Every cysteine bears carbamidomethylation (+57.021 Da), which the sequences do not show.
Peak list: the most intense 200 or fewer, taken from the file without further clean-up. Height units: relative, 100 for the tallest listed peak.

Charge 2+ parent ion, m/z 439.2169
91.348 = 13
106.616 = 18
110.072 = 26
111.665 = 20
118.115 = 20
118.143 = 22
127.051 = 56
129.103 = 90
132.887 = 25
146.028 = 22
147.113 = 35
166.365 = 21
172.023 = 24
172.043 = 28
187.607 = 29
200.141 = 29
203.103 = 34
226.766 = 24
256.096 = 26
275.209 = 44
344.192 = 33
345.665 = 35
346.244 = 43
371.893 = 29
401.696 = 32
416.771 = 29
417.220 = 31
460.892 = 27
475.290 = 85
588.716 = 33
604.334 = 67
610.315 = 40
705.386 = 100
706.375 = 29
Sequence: GDTEEAKK [secure]
Mods: none
Formula: C35H60N10O16
Theoretical neutral mass: 876.4189 Da
Mass error: +0.4 ppm
Backbone bonds with an ion: 6 of 7
Protein match: Alpha-1-antitrypsin (SERPINA1, P01009)
Neutral mass: 876.419 Da
Fragment ions:
ion	m/z
y1-H2O	129.103
y1	147.113
b3-H2O	256.096
y2	275.209
y6-H2O 2+	344.192
y3	346.244
y7-H2O 2+	401.696
y4	475.290
y5	604.334
y6	705.386

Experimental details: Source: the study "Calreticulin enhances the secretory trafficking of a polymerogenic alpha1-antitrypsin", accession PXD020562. Biological source: Homo sapiens. Conditions of this sample: strain: Huh7.5; material: hepatoma cells; treatment: transfected with eYFP-ATZ; extract: GFP-Trap pull-down of eYFP-ATZ. The peptides result from digestion with trypsin. How were the ions fragmented? By HCD.